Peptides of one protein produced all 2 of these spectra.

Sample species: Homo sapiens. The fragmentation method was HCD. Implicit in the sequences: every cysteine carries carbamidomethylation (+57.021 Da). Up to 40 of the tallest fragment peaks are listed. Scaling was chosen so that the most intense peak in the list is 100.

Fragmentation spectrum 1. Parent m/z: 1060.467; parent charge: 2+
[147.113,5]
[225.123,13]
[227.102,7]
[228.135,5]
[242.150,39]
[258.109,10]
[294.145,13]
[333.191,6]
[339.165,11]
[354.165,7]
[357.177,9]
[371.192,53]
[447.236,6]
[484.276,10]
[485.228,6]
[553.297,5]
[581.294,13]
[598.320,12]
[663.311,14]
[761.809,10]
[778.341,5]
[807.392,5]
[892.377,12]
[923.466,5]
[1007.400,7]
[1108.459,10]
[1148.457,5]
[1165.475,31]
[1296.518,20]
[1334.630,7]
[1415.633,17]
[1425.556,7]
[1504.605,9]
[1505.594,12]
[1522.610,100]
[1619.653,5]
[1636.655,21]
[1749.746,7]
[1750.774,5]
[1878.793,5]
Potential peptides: {"LQELNPEMGTDNDSENWK": "99%"}
Marked peaks: 147.113: y1 | 225.123: b2-NH3 | 227.102: int(PE) | 228.135: int(LN) | 242.150: b2 | 258.109: int(QE) | 333.191: y2 | 339.165: int(ELN-H2O) | 354.165: b3-NH3 | 357.177: int(ELN) | 371.192: b3 | 447.236: y3 | 484.276: b4 | 581.294: b5-NH3 | 598.320: b5 | 663.311: y5 | 761.809: y13(2+) | 778.341: y6 | 807.392: b7-NH3 | 892.377: y7 | 1007.400: y8 | 1108.459: y9 | 1148.457: y10-NH3 | 1165.475: y10 | 1296.518: y11 | 1425.556: y12 | 1504.605: y13-H2O | 1505.594: y13-NH3 | 1522.610: y13 | 1636.655: y14 | 1749.746: y15 | 1878.793: y16

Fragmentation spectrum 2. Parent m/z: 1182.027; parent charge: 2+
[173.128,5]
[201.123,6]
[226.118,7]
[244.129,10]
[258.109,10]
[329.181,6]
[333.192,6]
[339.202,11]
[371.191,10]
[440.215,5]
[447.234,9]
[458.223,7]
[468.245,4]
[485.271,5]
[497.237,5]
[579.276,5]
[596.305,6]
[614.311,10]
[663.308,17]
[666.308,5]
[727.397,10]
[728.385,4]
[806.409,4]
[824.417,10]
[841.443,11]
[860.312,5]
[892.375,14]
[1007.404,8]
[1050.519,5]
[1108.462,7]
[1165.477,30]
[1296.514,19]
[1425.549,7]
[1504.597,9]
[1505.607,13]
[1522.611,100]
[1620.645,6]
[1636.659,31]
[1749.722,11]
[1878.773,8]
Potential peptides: {"GVSLQELNPEMGTDNDSENWK": "99%"}
Marked peaks: 173.128: int(SL-CO) | 201.123: int(SL) | 226.118: b3-H2O | 244.129: b3 | 258.109: int(QE) | 329.181: int(SLQ) | 333.192: y2 | 339.202: b4-H2O | 371.191: int(LQE) | 447.234: y3 | 458.223: int(SLQE) | 468.245: b5-NH3 | 485.271: b5 | 596.305: b6-H2O | 614.311: b6 | 663.308: y5 | 727.397: b7 | 824.417: b8-NH3 | 841.443: b8 | 892.375: y7 | 1007.404: y8 | 1050.519: b10-NH3 | 1108.462: y9 | 1165.477: y10 | 1296.514: y11 | 1425.549: y12 | 1504.597: y13-H2O | 1505.607: y13-H2O 13C | 1522.611: y13 | 1636.659: y14 | 1749.722: y15 | 1878.773: y16

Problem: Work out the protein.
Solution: L-lactate dehydrogenase B chain (LDHB, P07195).

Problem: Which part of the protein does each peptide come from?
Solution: GVSLQELNPEMGTDNDSENWK (209-229), LQELNPEMGTDNDSENWK (212-229).

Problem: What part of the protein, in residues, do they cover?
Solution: Residue count: 21 covered of 334 total (6%).